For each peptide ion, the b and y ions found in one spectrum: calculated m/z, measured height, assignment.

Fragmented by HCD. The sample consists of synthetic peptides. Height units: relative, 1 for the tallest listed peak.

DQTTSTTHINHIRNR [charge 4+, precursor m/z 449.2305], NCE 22
244.093;0.18 b2|345.140;0.02 b3|353.869;0.01 y8(3+)|405.228;0.01 y6(2+)|421.234;0.02 y10(3+)|450.245;0.18 y11(3+)
461.770;0.03 y7(2+)|483.927;0.24 y12(3+)|517.610;1.00 y13(3+)|530.300;0.02 y8(2+)|580.823;0.01 y9(2+)|631.347;0.01 y10(2+)
674.863;0.13 y11(2+)|725.387;0.01 y12(2+)

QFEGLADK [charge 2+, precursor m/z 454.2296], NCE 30
147.113;0.56 y1|223.634;0.02 y4(2+)|262.140;0.71 y2|276.134;0.05 b2|333.177;0.80 y3|390.200;0.02 y7(2+)
405.177;0.02 b3|446.261;0.15 y4|503.282;1.00 y5|632.325;0.66 y6|646.320;0.01 b6|761.346;0.05 b7
779.393;0.15 y7

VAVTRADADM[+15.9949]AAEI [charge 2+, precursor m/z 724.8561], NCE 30
132.102;0.04 y1|171.113;0.16 b2|261.145;0.12 y2|270.181;0.02 b3|332.182;0.04 y3|403.219;0.02 y4
450.233;0.14 b9(2+)|523.750;1.00 b10(2+)|527.330;0.03 b5|550.254;0.10 y5|559.269;0.48 b11(2+)|594.788;0.10 b12(2+)
598.367;0.04 b6|659.309;0.04 b13(2+)|713.394;0.13 b7|784.431;0.10 b8|899.458;0.25 b9|1046.494;0.19 b10
1117.531;0.25 b11|1179.531;0.05 y11|1188.568;0.42 b12|1317.610;0.09 b13

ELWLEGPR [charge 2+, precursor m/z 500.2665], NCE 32
175.119;0.06 y1|243.134;0.16 b2|272.172;0.22 y2|286.164;0.01 y5(2+)|329.193;0.80 y3|379.203;0.04 y6(2+)
429.213;0.08 b3|435.745;0.01 y7(2+)|458.236;0.91 y4|542.297;0.01 b4|571.320;1.00 y5|757.399;0.90 y6
870.483;0.02 y7

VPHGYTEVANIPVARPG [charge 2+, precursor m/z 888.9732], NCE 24
173.092;0.01 y2|197.128;0.01 b2|329.193;0.01 y3|334.187;0.05 b3|391.209;0.02 b4|400.230;0.01 y4
499.299;0.01 y5|554.272;0.03 b5|596.352;0.14 y6|655.320;0.02 b6|709.436;0.02 y7|784.362;0.02 b7
790.913;1.00 y15(2+)|802.931;0.07 b15(2+)|823.478;0.03 y8|839.439;0.19 y16(2+)|883.431;0.02 b8|894.516;0.06 y9
954.468;0.02 b9|993.584;0.03 y10|1068.511;0.01 b10|1122.627;0.02 y11|1181.595;0.06 b11|1223.674;0.05 y12
1386.738;0.03 y13|1443.759;0.07 y14|1580.818;0.02 y15

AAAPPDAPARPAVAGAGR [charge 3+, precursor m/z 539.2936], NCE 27
143.081;0.21 b2|175.119;0.02 y1|214.119;0.11 b3|311.171;0.03 b4|360.199;0.01 y4|431.236;0.01 y5
511.796;0.10 y11(2+)|547.315;0.23 y12(2+)|594.288;0.01 b7|604.828;0.12 y13(2+)|628.841;0.24 b14(2+)|653.355;0.97 y14(2+)
692.870;0.01 b16(2+)|698.394;0.01 y8|701.881;1.00 y15(2+)|737.400;0.22 y16(2+)|772.918;0.02 y17(2+)

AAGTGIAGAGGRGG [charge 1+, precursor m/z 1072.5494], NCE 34
200.103;0.11 b3|289.162;0.18 y3|301.151;0.16 b4|346.183;0.15 y4|358.172;0.62 b5|403.205;0.36 y5
471.256;0.35 b6|474.242;0.22 y6|531.263;0.50 y7|542.293;0.13 b7|599.315;0.15 b8|602.300;0.42 y8
670.352;0.16 b9|715.385;0.12 y9|727.373;0.12 b10|772.406;0.37 y10|873.454;0.14 y11|930.475;0.23 y12
940.496;1.00 b12|997.517;0.16 b13

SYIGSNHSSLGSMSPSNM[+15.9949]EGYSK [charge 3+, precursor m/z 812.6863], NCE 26
234.145;0.12 y2|251.103;0.39 b2|364.187;0.08 b3|454.230;0.10 y4|466.195;0.05 y8(2+)|514.721;0.80 y9(2+)
558.237;0.23 y10(2+)|583.272;0.05 y5|595.775;0.07 b12(2+)|704.812;0.08 b14(2+)|730.308;0.09 y6|759.342;0.04 b7
795.842;0.05 y15(2+)|844.351;0.13 y7|931.383;0.15 y8|933.406;0.09 b9|1028.435;1.00 y9|1036.936;0.11 y20(2+)
1046.490;0.11 b10|1093.478;0.11 y21(2+)|1103.512;0.10 b11|1115.467;0.29 y10|1190.544;0.18 b12|1246.508;0.04 y11
1321.584;0.09 b13|1333.540;0.04 y12|1390.561;0.12 y13|1408.616;0.12 b14|1590.677;0.04 y15

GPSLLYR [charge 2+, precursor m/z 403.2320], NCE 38
155.081;0.40 b2|175.119;0.70 y1|242.114;0.14 b3|338.182;0.32 y2|374.721;0.04 y6(2+)|451.266;0.59 y3
564.350;0.37 y4|651.382;1.00 y5

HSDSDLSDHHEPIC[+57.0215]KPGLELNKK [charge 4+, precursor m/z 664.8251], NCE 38
147.113;0.41 y1|225.098;1.00 b2|275.208;0.13 y2|340.125;0.08 b3|389.251;0.14 y3|449.771;0.16 y8(2+)
453.185;0.11 b12(3+)|497.697;0.06 b9(2+)|502.335;0.08 y4|542.184;0.11 b5|630.747;0.18 b11(2+)|631.377;0.08 y5
638.280;0.08 b17(3+)|650.376;0.06 y11(2+)|655.268;0.06 b6|679.274;0.08 b12(2+)|698.903;0.08 y12(2+)|735.816;0.07 b13(2+)
742.300;0.06 b7|801.483;0.21 y7|857.327;0.21 b8|898.536;0.70 y8|994.386;0.11 b9|1026.631;0.05 y9
1186.661;0.08 y10|1260.488;0.06 b11|1396.798;0.05 y12

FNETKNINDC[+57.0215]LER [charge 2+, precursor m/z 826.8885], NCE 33
175.119;0.18 y1|262.119;0.33 b2|304.162;0.03 y2|391.161;0.17 b3|492.209;0.10 b4|577.276;0.35 y4
581.288;0.05 y9(2+)|631.812;0.15 y10(2+)|692.303;0.13 y5|696.333;0.04 y11(2+)|734.347;0.04 b6|753.354;0.05 y12(2+)
806.346;0.57 y6|847.431;0.05 b7|919.430;0.44 y7|1033.473;1.00 y8|1161.568;0.32 y9|1262.616;0.23 y10
1391.658;0.08 y11

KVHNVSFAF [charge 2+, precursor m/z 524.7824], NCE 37
166.086;1.00 y1|228.171;0.02 b2|237.123;0.28 y2|240.140;0.02 b4(2+)|289.674;0.03 b5(2+)|365.230;0.08 b3
406.724;0.08 b7(2+)|442.243;0.03 b8(2+)|479.272;0.06 b4|578.341;0.10 b5|665.373;0.18 b6|684.335;0.01 y6
812.441;0.13 b7|883.478;0.08 b8

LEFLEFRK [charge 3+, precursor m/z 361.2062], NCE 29
147.113;0.04 y1|225.645;0.04 y3(2+)|243.134;0.19 b2|290.166;0.02 y4(2+)|303.214;0.08 y2|346.708;0.18 y5(2+)
390.202;0.05 b3|420.242;0.13 y6(2+)|450.282;0.58 y3|484.764;0.03 y7(2+)|579.325;1.00 y4|692.409;0.63 y5
839.477;0.04 y6

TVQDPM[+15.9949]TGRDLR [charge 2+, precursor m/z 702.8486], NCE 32
175.119;0.08 y1|201.123;0.02 b2|288.203;1.00 y2|329.182;0.01 b3|444.209;0.02 b4|481.248;0.58 y8(2+)
961.488;0.02 y8|1117.494;0.17 b10